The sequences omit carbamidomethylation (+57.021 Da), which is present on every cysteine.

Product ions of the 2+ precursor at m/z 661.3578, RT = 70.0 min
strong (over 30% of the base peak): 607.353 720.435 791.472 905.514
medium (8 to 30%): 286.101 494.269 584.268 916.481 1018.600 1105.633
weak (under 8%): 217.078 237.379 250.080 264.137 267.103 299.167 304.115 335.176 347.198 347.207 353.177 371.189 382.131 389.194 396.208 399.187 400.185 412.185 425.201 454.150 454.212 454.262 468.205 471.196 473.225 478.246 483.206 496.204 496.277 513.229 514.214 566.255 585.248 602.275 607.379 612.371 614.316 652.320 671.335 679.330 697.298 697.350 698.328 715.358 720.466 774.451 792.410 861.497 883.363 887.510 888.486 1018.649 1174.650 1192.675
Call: ESSINALLFTAR
How sure: 0.99
Theoretical neutral mass: 1320.7038 Da
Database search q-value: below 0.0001
Order not shown by the fragments: T10-R12
Annotated peaks: [(347.21, "y3"), (494.27, "y4"), (607.35, "y5"), (720.44, "y6"), (791.47, "y7"), (905.51, "y8"), (1018.60, "y9"), (1105.63, "y10"), (1192.68, "y11"), (217.08, "b2"), (304.12, "b3"), (602.28, "b6"), (715.36, "b7"), (774.45, "y7-NH3"), (887.51, "y8-H2O"), (888.49, "y8-NH3"), (1174.65, "y11-H2O"), (286.10, "b3-H2O"), (399.19, "b4-H2O"), (513.23, "b5-H2O"), (514.21, "b5-NH3"), (584.27, "b6-H2O"), (585.25, "b6-NH3"), (697.35, "b7-H2O"), (698.33, "b7-NH3"), (299.17, "int. INA")]

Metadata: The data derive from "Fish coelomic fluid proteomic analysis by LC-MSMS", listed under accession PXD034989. Protein digestion was performed with trypsin. Tandem mass spectra were obtained on timsTOF Pro.